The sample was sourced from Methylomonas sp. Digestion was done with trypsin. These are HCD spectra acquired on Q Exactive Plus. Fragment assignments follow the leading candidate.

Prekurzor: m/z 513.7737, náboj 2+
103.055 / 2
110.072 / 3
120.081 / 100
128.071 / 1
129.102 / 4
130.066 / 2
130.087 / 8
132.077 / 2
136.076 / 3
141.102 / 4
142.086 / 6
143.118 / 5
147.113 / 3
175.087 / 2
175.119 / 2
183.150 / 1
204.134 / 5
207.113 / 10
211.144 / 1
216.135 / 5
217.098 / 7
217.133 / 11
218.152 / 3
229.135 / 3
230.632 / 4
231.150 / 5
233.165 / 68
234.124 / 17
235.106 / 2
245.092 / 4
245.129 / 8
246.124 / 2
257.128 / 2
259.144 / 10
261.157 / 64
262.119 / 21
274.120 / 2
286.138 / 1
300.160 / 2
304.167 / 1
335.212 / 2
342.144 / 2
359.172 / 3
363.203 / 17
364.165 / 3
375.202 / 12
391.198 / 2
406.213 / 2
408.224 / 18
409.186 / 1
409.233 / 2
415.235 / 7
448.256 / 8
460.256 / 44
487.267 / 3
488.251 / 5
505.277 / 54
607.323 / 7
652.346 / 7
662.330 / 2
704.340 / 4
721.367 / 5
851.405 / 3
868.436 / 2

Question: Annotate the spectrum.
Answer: 408.224 [y3]; 505.277 [y4]; 652.346 [y5]; 261.157 [b2]; 375.202 [b3]; 391.198 [y3-NH3]; 487.267 [y4-H2O]; 488.251 [y4-NH3]; 233.165 [a2]; 217.133 [internal FP-CO]; 234.124 [internal FN-CO]; 245.129 [internal FP]; 262.119 [internal FN]; 359.172 [internal NFP]; 409.186 [internal FNF]; 120.081 [imm. F]

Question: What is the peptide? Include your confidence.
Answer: LFNFPFKN
Chance of being right: 0.90
Other contenders: n/a

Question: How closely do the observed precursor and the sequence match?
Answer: m/z calculated: 513.7740. Resulting error: -0.6 ppm.

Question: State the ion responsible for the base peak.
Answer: The peak at m/z 120.081 comes from imm. F, that is, the immonium ion of phenylalanine.

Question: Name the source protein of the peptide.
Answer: Large ribosomal subunit protein uL5 (rplE, A0A177LUD4, Methylomonas methanica), residues 172 to 179 (other genes whose proteins hold it: 1).